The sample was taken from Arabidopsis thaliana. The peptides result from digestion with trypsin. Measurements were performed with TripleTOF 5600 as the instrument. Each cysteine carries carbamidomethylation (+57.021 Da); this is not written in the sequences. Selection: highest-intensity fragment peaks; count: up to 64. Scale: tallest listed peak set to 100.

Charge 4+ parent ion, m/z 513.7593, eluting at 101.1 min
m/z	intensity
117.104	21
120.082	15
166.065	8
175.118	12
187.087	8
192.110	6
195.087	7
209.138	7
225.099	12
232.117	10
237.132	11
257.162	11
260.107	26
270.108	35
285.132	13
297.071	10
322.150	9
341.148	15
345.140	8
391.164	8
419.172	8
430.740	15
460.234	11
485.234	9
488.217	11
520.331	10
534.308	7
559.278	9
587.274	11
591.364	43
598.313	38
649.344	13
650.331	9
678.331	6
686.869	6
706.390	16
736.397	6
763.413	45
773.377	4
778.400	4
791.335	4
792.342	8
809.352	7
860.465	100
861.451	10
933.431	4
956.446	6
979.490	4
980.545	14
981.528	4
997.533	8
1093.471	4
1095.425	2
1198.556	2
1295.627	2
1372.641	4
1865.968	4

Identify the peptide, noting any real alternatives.
#1 VCPSHVLDFHPGDAFVVR [confident, 99%]

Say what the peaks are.
175.12 → y1
520.33 → y4
591.36 → y5
706.39 → y6
763.41 → y7
860.47 → y8
430.74 → y8++
997.53 → y9
736.40 → y13++
598.31 → y16+++
260.11 → b2
257.16 → y2-NH3
225.10 → internal SH
270.11 → internal PGD
322.15 → internal PSH
341.15 → internal PGDA
391.16 → internal GDAF
488.22 → internal PGDAF
534.31 → internal PSHVL
120.08 → immonium F

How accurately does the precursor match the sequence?
The deviation from the calculated m/z of 513.7585 is +1.6 ppm.

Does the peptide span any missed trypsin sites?
There are none.

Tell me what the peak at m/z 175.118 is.
m/z: 175.118 | Ion: y1 | Description: the last residue (R), charge 1+